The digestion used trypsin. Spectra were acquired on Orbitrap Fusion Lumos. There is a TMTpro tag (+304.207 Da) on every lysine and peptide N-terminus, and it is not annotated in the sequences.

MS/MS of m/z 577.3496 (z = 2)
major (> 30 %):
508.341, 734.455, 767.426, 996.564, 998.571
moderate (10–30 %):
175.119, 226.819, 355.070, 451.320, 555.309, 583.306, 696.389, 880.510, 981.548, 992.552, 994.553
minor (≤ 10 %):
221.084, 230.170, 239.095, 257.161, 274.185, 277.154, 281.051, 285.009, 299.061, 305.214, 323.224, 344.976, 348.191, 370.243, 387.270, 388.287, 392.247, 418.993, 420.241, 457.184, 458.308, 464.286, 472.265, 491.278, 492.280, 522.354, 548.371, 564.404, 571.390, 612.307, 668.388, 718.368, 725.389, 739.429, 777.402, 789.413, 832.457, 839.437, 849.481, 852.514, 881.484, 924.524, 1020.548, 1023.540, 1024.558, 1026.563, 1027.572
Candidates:
  DYLALVR, 99%
Formula: C47[13C]7H89N11[15N]2O14
Cleavages seen: 6 of 6
Stretches of unproven order: none
Peak labels:
175.119 → y1+
257.161 → y2-NH3+
274.185 → y2+
305.214 → intact tag
348.191 → internal YLA
370.243 → y3-NH3+
387.270 → y3+
392.247 → a1+
420.241 → b1+
458.308 → y4+
555.309 → a2+
571.390 → y5+
583.306 → b2+
668.388 → a3+
696.389 → b3+
734.455 → y6+
739.429 → a4+
767.426 → b4+
852.514 → a5+
880.510 → b5+